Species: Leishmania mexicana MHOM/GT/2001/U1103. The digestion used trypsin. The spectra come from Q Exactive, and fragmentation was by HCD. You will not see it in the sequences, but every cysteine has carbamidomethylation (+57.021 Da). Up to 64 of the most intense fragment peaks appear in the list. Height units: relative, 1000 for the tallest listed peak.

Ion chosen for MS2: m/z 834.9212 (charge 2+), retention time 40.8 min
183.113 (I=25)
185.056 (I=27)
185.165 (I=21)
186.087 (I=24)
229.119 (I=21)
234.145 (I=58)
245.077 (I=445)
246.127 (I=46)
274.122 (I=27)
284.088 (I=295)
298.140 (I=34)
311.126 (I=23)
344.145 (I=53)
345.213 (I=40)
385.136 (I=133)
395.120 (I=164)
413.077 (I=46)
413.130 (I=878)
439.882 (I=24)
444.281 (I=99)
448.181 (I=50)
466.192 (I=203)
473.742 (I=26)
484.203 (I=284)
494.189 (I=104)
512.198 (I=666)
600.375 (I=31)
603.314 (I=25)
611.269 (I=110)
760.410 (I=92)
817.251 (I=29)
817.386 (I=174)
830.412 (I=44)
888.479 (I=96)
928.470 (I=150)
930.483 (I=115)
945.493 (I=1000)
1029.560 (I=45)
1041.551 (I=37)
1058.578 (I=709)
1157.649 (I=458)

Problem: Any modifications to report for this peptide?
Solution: Yes. Modification(s): cyclisation to pyroglutamate on the N-terminus.

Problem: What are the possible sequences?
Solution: (-17.03)-QGDEVVIGQCRPLSK, probability 0.99

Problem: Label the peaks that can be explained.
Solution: 945.493 y8 | 413.130 b4 | 1058.578 y9 | 512.198 b5 | 1157.649 y10 | 245.077 internal DE | 284.088 b3 | 484.203 a5 | 395.120 b4-H2O | 928.470 y8-NH3 | 385.136 a4 | 611.269 b6 | 494.189 b5-H2O | 444.281 y4 | 888.479 y7 | 760.410 y6 | 234.145 y2 | 344.145 internal DEV | 1041.551 y9-NH3 | 186.087 internal GQ | 229.119 internal EV

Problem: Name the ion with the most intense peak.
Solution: m/z 945.493 is labelled y8, which refers to the last 8 residues (GQCRPLSK), charge 1+.